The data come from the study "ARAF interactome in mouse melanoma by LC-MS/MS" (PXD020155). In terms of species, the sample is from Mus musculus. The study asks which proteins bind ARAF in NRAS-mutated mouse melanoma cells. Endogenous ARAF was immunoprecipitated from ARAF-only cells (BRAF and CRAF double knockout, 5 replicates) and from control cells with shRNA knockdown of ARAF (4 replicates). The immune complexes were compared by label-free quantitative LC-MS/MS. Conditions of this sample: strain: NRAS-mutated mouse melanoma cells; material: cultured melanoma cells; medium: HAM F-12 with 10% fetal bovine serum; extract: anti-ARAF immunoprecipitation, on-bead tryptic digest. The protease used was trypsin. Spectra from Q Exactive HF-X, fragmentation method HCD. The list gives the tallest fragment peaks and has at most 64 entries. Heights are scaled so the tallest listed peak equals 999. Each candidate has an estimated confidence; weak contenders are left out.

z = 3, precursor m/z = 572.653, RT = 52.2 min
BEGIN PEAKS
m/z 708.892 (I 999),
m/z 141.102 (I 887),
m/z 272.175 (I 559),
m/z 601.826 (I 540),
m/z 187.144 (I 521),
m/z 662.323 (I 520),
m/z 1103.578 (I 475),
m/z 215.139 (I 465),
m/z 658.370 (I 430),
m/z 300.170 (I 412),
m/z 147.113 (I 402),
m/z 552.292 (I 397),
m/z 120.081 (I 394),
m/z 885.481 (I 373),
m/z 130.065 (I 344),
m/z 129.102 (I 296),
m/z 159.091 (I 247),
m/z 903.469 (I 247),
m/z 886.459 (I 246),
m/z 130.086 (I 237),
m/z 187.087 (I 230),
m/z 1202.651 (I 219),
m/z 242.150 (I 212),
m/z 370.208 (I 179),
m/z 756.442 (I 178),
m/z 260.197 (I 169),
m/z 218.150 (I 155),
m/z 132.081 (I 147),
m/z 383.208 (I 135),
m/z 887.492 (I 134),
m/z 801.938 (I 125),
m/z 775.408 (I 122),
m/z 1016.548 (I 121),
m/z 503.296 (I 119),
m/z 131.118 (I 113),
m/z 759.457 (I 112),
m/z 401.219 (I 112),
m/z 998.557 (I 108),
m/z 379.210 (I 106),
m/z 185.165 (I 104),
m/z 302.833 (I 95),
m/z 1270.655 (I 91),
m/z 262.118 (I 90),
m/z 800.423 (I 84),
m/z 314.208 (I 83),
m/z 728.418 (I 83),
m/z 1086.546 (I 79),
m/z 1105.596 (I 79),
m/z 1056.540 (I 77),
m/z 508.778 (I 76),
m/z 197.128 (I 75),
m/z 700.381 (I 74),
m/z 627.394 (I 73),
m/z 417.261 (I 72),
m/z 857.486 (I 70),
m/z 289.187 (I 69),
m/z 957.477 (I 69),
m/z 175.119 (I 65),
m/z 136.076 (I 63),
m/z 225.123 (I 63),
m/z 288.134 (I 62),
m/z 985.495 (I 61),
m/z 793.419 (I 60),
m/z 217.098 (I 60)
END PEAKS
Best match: LWTLVSEQTRVNAAK 0.99
Mods: none
Calculated monoisotopic mass: 1714.9366 Da
Species: Mus musculus
Precursor neutral mass: 1714.937 Da
Ion assignments:
y_1-H2O: 129.102
y_1-NH3: 130.086
y_1: 147.113
immonium W: 159.091
internal TL-CO: 187.144
internal TL-H2O: 197.128
internal TL: 215.139
y_2: 218.150
a_2: 272.175
internal WT: 288.134
y_3: 289.187
b_2: 300.170
internal TLV: 314.208
b_3-H2O: 383.208
b_3: 401.219
y_9++: 508.778
y_10++: 552.292
y_11++: 601.826
y_12++: 658.370
y_13-NH3++: 700.381
y_13++: 708.892
y_14-NH3++: 793.419
y_14++: 801.938
y_9: 1016.548
y_10-NH3: 1086.546
y_10: 1103.578
y_11: 1202.651